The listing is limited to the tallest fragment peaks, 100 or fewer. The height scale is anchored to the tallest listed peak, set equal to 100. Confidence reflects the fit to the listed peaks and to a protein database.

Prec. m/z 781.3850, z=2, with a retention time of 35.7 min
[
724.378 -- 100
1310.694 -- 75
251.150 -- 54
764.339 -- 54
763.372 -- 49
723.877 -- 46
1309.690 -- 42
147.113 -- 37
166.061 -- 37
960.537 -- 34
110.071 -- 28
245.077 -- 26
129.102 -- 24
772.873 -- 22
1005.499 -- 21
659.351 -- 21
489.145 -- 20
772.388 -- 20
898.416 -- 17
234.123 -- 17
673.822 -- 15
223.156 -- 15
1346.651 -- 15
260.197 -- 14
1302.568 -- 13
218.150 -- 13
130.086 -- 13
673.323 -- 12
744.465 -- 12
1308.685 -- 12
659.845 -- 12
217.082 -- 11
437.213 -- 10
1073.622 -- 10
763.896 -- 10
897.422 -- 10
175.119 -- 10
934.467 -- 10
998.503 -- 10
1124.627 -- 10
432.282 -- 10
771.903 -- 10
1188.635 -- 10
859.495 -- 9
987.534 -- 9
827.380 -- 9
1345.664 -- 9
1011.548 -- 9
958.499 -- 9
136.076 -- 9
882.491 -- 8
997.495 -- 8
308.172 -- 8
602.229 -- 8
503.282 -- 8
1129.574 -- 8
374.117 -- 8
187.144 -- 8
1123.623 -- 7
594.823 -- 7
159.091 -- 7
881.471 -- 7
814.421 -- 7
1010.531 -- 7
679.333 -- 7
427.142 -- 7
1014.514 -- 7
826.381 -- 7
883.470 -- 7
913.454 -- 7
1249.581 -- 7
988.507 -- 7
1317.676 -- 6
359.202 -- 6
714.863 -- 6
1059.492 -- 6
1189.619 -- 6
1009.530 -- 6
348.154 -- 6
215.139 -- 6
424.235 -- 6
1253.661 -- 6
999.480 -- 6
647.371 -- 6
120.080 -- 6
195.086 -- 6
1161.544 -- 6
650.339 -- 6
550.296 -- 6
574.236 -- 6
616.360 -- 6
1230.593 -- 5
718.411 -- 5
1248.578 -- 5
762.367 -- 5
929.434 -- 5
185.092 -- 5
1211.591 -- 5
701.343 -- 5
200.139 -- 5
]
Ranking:
1) N(deam)EEDITDKLNEIK [99%]
PTMs: deamidation on N1
Calculated monoisotopic mass: 1560.7519 Da
Share of listed intensity explained: 29%
Bonds covered: 11 of 12
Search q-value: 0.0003
Precursor neutral mass: 1560.755 Da
What each peak is: 147.113 = y1, 260.197 = y2, 503.282 = y4, 616.360 = y5, 744.465 = y6, 859.495 = y7, 960.537 = y8, 1073.622 = y9, 1188.635 = y10, 594.823 = y10²⁺, 1317.676 = y11, 659.351 = y11²⁺, 723.877 = y12²⁺, 245.077 = b2, 374.117 = b3, 489.145 = b4, 602.229 = b5, 1059.492 = b9, 1302.568 = b11, 129.102 = y1-H2O, 130.086 = y1-NH3, 650.339 = y11-H2O²⁺, 714.863 = y12-H2O²⁺, 217.082 = a2, 574.236 = a5, 772.388 = parent-H2O²⁺, 772.873 = parent-NH3²⁺

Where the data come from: Taxon: Scophthalmus maximus. Sample conditions: material: liver lipid droplets; time: 48 hours post-injection; treatment: PBS injection (control). Enzyme: trypsin. The mass spectrometer used was Q Exactive HF, with HCD as the fragmentation method.